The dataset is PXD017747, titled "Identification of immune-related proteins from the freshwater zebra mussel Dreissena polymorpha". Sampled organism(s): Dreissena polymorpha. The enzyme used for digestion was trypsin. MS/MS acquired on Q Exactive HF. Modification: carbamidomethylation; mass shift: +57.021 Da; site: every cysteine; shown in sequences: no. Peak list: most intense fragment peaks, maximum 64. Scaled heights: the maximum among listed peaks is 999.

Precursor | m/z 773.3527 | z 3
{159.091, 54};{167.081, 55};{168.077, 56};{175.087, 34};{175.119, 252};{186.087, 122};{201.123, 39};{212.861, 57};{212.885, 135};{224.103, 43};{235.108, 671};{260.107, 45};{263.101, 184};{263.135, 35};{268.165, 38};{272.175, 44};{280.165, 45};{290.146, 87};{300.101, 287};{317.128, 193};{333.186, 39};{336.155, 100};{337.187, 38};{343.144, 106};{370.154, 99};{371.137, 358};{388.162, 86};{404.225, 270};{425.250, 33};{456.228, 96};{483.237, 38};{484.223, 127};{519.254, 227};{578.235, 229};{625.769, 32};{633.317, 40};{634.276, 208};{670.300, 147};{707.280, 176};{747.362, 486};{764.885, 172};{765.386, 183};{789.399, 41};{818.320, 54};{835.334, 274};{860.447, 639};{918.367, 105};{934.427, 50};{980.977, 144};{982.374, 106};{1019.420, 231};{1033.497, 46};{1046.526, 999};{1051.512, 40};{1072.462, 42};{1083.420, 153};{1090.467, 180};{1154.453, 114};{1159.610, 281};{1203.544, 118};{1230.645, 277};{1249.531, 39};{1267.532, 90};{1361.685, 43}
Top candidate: DFGPSLTAYVLATM[+15.9949]QECQDR - 99%
Mods: oxidation on M14; Mass error: +0.3 ppm; Share of listed intensity explained: 34%; Source protein: NTR domain-containing protein (DPMN_172131, A0A9D4E2J1); Protein positions: 1159-1178; Taxon: Dreissena polymorpha; Measured neutral mass: 2317.036 Da
Fragment ions: 175.119 y(1) +R, 290.146 y(2) +D, 578.235 y(4) +CQ, 707.280 y(5) +E, 835.334 y(6) +Q, 982.374 y(7) +M[+15.9949], 1083.420 y(8) +T, 1154.453 y(9) +A, 1267.532 y(10) +L, 634.276 y(10)^2, 263.101 b(2) +DF, 1051.512 b(10), 818.320 y(6)-NH3, 918.367 y(7)-CH4SO, 1019.420 y(8)-CH4SO, 1203.544 y(10)-CH4SO, 1249.531 y(10)-H2O, 625.769 y(10)-NH3^2, 934.427 b(9)-H2O, 1033.497 b(10)-H2O, 235.108 a(2), 336.155 int TAY